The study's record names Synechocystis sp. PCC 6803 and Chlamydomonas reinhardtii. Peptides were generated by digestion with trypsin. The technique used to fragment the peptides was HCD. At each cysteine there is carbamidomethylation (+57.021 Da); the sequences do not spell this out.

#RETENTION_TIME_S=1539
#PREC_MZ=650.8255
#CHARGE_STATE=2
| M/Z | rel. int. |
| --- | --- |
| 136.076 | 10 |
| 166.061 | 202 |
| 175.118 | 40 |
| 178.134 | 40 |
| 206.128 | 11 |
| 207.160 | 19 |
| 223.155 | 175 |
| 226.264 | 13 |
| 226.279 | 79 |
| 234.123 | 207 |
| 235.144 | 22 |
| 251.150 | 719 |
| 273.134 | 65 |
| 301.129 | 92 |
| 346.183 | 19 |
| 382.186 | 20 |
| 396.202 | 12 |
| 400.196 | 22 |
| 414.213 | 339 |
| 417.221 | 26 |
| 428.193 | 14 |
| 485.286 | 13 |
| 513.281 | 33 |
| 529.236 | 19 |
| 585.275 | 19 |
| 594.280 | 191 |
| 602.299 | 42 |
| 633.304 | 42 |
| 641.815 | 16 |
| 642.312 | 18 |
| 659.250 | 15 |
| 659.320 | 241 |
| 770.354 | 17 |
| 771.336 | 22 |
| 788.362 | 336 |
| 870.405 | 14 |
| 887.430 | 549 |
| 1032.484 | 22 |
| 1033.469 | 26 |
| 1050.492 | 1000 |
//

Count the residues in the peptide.
A total of 12 residues.

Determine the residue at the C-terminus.
R, that is, arginine.

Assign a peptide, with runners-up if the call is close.
LHYVEGGQAGNR
Reliability: high

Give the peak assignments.
175.118 is y1, 346.183 is y3, 417.221 is y4, 602.299 is y6, 659.320 is y7, 788.362 is y8, 887.430 is y9, 1050.492 is y10, 594.280 is y11^2+, 251.150 is b2, 414.213 is b3, 513.281 is b4, 400.196 is y4-NH3, 585.275 is y6-NH3, 770.354 is y8-H2O, 771.336 is y8-NH3, 870.405 is y9-NH3, 1032.484 is y10-H2O, 1033.469 is y10-NH3, 396.202 is b3-H2O, 223.155 is a2, 485.286 is a4, 641.815 is parent-H2O^2+, 642.312 is parent-NH3^2+, 273.134 is internal HY-CO, 301.129 is internal HY, 529.236 is internal HYVE, 136.076 is imm(Y)

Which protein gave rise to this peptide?
60S ribosomal protein L7 (CHLRE_12g537800v5, A0A2K3D598, Chlamydomonas reinhardtii), residues 216 to 227.

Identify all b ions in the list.
b2, b3 and b4.

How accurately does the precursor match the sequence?
The error is +3.4 ppm, given a calculated m/z of 650.8233.

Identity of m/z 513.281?
Assignment for m/z 513.281: b4, i.e. the first 4 residues (LHYV), charge 1+.